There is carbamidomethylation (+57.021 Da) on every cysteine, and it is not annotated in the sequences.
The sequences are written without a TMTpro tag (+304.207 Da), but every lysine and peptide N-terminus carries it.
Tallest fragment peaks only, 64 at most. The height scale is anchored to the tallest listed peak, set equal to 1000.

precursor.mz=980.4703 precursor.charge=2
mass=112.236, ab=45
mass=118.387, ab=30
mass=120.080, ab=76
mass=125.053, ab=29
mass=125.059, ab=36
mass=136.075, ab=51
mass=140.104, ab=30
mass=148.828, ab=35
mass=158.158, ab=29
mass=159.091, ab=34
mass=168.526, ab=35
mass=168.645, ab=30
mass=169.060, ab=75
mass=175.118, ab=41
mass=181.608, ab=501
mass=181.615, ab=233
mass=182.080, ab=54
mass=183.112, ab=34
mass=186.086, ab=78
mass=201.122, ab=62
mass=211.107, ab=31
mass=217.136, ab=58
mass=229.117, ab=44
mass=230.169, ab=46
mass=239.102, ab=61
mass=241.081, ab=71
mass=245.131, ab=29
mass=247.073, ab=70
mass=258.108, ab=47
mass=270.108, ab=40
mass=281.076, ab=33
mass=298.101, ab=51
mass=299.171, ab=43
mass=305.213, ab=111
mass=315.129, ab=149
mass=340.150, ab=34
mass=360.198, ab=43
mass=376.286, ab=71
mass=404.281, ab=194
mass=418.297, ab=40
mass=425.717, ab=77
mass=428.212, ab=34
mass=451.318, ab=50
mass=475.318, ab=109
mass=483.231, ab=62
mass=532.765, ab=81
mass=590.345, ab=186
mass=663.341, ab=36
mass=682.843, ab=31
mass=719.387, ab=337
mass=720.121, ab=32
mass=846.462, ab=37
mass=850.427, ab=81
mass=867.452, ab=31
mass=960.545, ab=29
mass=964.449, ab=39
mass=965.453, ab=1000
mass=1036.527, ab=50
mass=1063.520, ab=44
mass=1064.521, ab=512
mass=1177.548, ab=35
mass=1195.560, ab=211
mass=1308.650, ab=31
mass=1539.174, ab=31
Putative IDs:
- VADEMDVMLGQEVGY (confidence 0.99)
Intensity explained: 63% | Cleavages seen: 11 of 14 | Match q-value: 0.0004 | Protein match: ATP-dependent RNA helicase DHX15 (DHX15, O43143) | Organism: Homo sapiens | Specificity: one end was not made by the enzyme | Order not shown by the fragments: G10-V13
Assignments:
  182.080 y1
  239.102 y2
  404.281 b1
  475.318 b2
  590.345 b3
  719.387 b4
  850.427 b5
  965.453 b6
  1064.521 b7
  1195.560 b8
  1308.650 b9
  1177.548 b8-H2O
  376.286 a1
  1036.527 a7
  186.086 internal-GQ
  201.122 internal-EV-CO
  211.107 internal-EV-H2O
  217.136 internal-ML-CO
  229.117 internal-EV
  245.131 internal-ML
  247.073 internal-MD
  258.108 internal-QE
  299.171 internal-LGQ
  315.129 internal-GQE
  428.212 internal-LGQE
  136.075 imm(Y)
  305.213 tag ion

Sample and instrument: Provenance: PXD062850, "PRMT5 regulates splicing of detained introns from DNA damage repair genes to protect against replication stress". In terms of species, the sample is from Homo sapiens. Sample details: material: Merkel cell carcinoma cells. The peptides come from proteins digested with trypsin. Precursors were fragmented using HCD; instrument: Orbitrap Eclipse.